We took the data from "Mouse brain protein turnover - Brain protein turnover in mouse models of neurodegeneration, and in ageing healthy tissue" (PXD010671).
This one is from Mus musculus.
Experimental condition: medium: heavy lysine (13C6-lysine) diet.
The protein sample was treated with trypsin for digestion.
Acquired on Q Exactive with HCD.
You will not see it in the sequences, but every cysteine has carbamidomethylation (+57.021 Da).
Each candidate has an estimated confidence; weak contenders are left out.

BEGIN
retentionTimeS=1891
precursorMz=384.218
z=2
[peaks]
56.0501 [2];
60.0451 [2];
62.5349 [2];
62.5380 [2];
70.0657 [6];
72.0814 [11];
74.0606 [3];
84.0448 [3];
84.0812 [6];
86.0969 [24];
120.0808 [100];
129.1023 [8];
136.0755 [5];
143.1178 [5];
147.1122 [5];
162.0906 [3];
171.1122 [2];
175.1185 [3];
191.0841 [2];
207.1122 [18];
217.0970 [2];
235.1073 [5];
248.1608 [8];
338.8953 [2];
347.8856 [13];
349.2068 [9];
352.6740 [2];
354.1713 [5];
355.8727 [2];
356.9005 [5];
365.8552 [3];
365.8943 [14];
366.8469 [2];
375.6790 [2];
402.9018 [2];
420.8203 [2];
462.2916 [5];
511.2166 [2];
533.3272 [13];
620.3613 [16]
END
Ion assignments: 60.0451 is Imm-S, 74.0606 is Imm-T, 84.0812 is Imm-K-NH3, 86.0969 is Imm-L/I, 120.0808 is Imm-F, 129.1023 is y1-H2O, 147.1122 is y1, 207.1122 is a2, 217.0970 is b2-H2O, 235.1073 is b2, 248.1608 is y2, 349.2068 is y3, 462.2916 is y4, 533.3272 is y5, 620.3613 is y6
Top hit: FSALTTK
Estimated confidence: 0.99
Modified residues: none | Chemical formula: C35H58N8O11 | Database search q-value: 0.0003 | Protein match: TBC1 domain family member 9B (Tbc1d9b, Q5SVR0) | Protein positions: 1071-1077 | Taxon: Mus musculus | Order not fixed by the main ion series: none